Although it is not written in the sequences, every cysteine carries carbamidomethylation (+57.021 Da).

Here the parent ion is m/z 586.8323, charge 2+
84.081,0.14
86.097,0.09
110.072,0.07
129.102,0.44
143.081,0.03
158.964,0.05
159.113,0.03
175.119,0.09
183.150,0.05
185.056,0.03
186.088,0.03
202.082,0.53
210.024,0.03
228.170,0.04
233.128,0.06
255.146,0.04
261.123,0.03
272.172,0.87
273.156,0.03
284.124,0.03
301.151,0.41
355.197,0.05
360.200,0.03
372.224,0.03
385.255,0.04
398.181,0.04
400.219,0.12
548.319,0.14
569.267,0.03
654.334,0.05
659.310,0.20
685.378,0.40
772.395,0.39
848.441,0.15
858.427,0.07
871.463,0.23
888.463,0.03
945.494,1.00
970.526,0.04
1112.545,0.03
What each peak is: 175.119 -> y1, 272.172 -> y2, 385.255 -> y3, 548.319 -> y4, 685.378 -> y5, 848.441 -> y6, 945.494 -> y7, 228.170 -> b2, 255.146 -> y2-NH3, 233.128 -> int. PY-CO, 261.123 -> int. PY, 398.181 -> int. PYH, 84.081 -> imm(K-NH3), 86.097 -> imm(L/I), 110.072 -> imm(H)
ID: KVPYHYLPR, 0.99
Modifications: none
Molecular formula: C57H85N15O12
Calculated mass: 1171.6502 Da
Bond coverage: 7 of 8
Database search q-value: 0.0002
Protein match: Putative Amino acid transporter, APC family (NCAV_1655, A0A2K5AT36)
Location: 535-543
Taxon: Candidatus Nitrosocaldus
Measured neutral mass: 1171.650 Da
Order not shown by the fragments: K1-V2

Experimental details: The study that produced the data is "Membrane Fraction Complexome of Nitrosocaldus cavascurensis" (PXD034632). The origin of the sample is Candidatus Nitrosocaldus cavascurensis. Recorded for this sample: material: cell membrane fraction; medium: freshwater medium with 1 mM ammonium chloride and 1 mM pyruvate; setting: bioreactor batch culture at 68 °C, pH 7.0; extract: n-dodecyl-beta-D-maltoside solubilized membrane proteins, blue-native PAGE gel bands. Proteins were subjected to digestion with trypsin. MS used: Q Exactive HF. Peaks come from MaxQuant's processed lists, in which most multiply charged fragments are given as 1+.